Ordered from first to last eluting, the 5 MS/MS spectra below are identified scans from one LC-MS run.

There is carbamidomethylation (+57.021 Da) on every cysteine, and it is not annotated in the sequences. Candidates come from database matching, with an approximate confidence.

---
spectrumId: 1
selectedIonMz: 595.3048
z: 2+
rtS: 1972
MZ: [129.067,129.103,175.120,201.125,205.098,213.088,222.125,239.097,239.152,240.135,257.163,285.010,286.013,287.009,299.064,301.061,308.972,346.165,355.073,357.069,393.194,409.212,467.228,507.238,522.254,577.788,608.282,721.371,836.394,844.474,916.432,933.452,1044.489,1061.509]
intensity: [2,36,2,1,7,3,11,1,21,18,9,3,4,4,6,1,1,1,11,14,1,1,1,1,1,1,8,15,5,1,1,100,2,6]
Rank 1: KQPDITNSMR
Certainty: 0.99
Modified residues: none; Chemical formula: C48H84N16O17S; Intensity explained: 64%; Source protein: Cyclin-A2 (CCNA2, P20248); Residues: 202-211
Ion assignments:
- y1, 175.12
- y3, 393.19
- y4, 507.24
- y5, 608.28
- y6, 721.37
- y7, 836.39
- y8, 933.45
- y8++, 467.23
- y9, 1061.51
- b2, 257.16
- y8-NH3, 916.43
- y9-NH3, 1044.49
- y9-H2O++, 522.25
- b2-H2O, 239.15
- b2-NH3, 240.14
- int(PD), 213.09

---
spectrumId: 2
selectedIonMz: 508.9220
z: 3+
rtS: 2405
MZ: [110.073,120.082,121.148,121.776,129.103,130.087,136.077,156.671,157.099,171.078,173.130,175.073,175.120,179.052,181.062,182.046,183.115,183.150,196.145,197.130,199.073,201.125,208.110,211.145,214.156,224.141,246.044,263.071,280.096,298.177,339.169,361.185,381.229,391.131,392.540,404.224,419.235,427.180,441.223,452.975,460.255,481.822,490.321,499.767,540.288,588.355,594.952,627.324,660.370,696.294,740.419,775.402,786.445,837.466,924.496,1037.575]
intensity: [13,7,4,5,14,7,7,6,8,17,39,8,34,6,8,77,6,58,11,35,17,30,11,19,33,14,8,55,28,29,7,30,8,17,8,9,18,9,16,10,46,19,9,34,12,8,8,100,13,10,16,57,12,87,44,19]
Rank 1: DM(ox)QPLSPISVHER
Certainty: 0.99
Modified residues: oxidation on M2; Chemical formula: C64H105N19O22S; Intensity explained: 37%; Source protein: Retinoblastoma-like protein 1 (RBL1, P28749); Residues: 635-647
Ion assignments:
- y1, 175.12
- y3, 441.22
- y4, 540.29
- y5, 627.32
- y7, 837.47
- y7++, 419.24
- y8, 924.50
- y9, 1037.58
- b2, 263.07
- b3, 391.13
- b2-CH4SO, 199.07
- int(PLS), 298.18
- immonium H, 110.07

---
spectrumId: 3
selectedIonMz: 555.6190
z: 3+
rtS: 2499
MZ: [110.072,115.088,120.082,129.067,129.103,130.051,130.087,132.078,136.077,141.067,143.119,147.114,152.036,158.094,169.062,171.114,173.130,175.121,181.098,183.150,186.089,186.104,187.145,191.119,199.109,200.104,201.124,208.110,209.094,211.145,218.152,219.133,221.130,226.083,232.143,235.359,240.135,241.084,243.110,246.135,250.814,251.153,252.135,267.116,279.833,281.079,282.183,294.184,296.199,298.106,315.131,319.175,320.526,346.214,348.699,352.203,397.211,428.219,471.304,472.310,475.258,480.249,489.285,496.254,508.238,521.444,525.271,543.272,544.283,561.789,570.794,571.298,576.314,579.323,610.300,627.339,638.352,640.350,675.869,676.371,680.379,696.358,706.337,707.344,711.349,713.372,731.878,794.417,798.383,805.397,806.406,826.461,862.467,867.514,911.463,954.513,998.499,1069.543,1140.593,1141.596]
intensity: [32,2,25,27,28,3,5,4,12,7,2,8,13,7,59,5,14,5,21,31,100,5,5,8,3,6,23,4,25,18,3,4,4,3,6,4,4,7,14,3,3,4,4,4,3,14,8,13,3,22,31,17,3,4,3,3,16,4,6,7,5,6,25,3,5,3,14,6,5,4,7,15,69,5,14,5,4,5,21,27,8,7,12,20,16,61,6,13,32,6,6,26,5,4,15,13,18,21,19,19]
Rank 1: GQEPLADQLHSGISGR
Certainty: 0.99
Modified residues: none; Chemical formula: C69H113N23O25; Intensity explained: 59%; Source protein: Cyclin-dependent kinase inhibitor 1C (CDKN1C, P49918); Residues: 234-249
Ion assignments:
- y1, 175.12
- y2, 232.14
- y3, 319.18
- y5, 489.29
- y6, 576.31
- y7, 713.37
- y8, 826.46
- y9, 954.51
- y10, 1069.54
- y11, 1140.59
- y11++, 570.79
- y12++, 627.34
- y13++, 675.87
- b2, 186.09
- b3, 315.13
- b5, 525.27
- b7, 711.35
- y7-NH3, 696.36
- y11-H2O++, 561.79
- y14-NH3++, 731.88
- b2-NH3, 169.06
- b3-NH3, 298.11
- b5-NH3, 508.24
- a2, 158.09
- int(GI-CO), 143.12
- int(GI), 171.11
- int(IS-CO), 173.13
- int(PL-CO), 183.15
- int(IS), 201.12
- int(PL), 211.15
- int(LH), 251.15
- int(PLA), 282.18
- int(PLAD), 397.21
- int(LADQ), 428.22
- int(PLADQL), 638.35
- immonium H, 110.07
- y13++ isotope, 676.37
- y11 isotope, 1141.60

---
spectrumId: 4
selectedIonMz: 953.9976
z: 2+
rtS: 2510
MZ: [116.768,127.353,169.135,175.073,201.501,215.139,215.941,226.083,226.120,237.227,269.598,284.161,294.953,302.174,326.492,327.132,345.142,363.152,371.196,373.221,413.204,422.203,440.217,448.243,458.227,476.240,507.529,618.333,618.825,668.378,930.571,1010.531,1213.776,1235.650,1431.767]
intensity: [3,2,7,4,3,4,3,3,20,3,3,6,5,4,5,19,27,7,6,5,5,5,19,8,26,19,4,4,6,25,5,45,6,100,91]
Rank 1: SSSTLPVPQPSSAPPTPTR
Certainty: 0.90
Modified residues: none; Chemical formula: C82H135N23O29; Intensity explained: 81%; Source protein: Retinoblastoma-like protein 2 (RBL2, Q08999); Residues: 971-989
Ion assignments:
- y3, 373.22
- y6, 668.38
- y10, 1010.53
- y12, 1235.65
- y12++, 618.33
- y14, 1431.77
- b2, 175.07
- b4, 363.15
- b5, 476.24
- y9-H2O++, 448.24
- b4-H2O, 345.14
- b5-H2O, 458.23
- int(TL), 215.14
- int(PQ), 226.12
- int(STL-H2O), 284.16
- int(STL), 302.17
- int(PSSAP), 440.22

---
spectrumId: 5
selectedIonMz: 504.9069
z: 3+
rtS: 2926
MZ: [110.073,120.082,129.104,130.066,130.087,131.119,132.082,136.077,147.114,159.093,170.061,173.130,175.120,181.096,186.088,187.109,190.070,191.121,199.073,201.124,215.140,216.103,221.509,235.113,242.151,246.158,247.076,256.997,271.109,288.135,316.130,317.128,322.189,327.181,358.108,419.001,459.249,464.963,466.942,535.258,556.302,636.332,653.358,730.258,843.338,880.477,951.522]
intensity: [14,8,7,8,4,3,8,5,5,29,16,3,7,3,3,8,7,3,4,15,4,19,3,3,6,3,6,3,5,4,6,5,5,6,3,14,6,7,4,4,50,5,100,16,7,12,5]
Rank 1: WEDMANLPPHFR
Certainty: 0.99
Modified residues: none; Chemical formula: C69H97N19O18S; Intensity explained: 63%; Source protein: Retinoblastoma-like protein 2 (RBL2, Q08999); Residues: 135-146
Ion assignments:
- y1, 175.12
- y2, 322.19
- y3, 459.25
- y4, 556.30
- y5, 653.36
- y5++, 327.18
- y7, 880.48
- y8, 951.52
- b2, 316.13
- y5-NH3, 636.33
- b6-NH3, 730.26
- b7-NH3, 843.34
- a2, 288.14
- int(AN), 186.09
- int(DM), 247.08
- int(MAN), 317.13
- immonium H, 110.07
- immonium F, 120.08
- immonium W, 159.09

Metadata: The biological material was derived from Homo sapiens. Protease for the digest: trypsin. Fragment ions were generated by HCD.